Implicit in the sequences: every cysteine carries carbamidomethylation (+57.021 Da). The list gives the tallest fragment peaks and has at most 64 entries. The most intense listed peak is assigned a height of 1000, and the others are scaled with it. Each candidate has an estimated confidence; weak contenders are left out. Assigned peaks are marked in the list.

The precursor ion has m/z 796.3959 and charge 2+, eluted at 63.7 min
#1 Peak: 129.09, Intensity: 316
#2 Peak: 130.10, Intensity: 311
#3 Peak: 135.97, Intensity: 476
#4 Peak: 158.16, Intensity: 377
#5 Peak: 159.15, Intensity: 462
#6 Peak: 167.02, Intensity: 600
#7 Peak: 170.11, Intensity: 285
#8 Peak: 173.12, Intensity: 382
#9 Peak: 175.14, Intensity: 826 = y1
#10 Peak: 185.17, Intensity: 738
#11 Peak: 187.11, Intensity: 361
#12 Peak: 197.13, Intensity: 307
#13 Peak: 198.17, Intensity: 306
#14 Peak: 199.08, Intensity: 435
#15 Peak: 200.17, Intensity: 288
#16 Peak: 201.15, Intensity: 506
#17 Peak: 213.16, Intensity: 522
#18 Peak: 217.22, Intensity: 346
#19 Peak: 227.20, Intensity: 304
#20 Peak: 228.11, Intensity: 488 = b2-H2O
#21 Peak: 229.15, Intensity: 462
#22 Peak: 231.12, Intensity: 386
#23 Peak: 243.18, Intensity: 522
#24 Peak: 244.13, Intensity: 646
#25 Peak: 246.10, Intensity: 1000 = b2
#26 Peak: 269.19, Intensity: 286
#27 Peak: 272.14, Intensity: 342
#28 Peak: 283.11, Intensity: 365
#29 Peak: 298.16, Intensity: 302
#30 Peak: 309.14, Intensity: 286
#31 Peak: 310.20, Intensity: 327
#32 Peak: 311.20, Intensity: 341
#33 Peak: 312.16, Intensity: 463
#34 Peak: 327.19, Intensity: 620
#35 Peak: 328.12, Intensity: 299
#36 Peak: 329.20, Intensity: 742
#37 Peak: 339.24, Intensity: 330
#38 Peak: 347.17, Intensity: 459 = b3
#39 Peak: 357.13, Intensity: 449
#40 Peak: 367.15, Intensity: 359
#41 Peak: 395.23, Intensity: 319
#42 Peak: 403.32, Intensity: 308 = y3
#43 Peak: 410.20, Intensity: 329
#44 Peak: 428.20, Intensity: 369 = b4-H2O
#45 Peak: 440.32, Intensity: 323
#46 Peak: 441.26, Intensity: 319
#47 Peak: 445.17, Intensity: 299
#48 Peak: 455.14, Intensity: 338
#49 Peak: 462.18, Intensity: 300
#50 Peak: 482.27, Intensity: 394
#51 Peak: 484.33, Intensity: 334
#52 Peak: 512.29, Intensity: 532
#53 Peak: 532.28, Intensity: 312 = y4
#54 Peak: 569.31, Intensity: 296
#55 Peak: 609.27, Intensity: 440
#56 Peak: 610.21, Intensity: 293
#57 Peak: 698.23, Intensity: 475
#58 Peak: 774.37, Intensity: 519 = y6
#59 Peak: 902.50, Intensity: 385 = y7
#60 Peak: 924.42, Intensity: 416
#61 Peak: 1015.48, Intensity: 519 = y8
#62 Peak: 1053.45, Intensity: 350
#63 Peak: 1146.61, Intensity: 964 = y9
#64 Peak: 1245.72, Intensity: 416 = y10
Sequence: MNTVMLQLEEVER
Probability correct: 99%
Close rivals: none found
Mods: none; Chemical formula: C66H114N18O23S2; Calculated monoisotopic mass: 1590.7746 Da; Error: +1.7 ppm; Precursor neutral mass: 1590.777 Da; Order not shown by the fragments: M1-N2, L8-E9, V11-E12

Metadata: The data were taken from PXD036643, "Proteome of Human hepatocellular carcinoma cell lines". Sample origin: Homo sapiens. Cells lysed in T-PER with sonication, FASP trypsin digestion, high-pH reversed-phase tip fractionation into six fractions; nanoLC C18 80-min gradient on Orbitrap Fusion Lumos, DDA with HCD and ion-trap MS2. Peptides were generated by digestion with trypsin. Frag. method: HCD. Expect fragment mass errors of up to 0.5 m/z.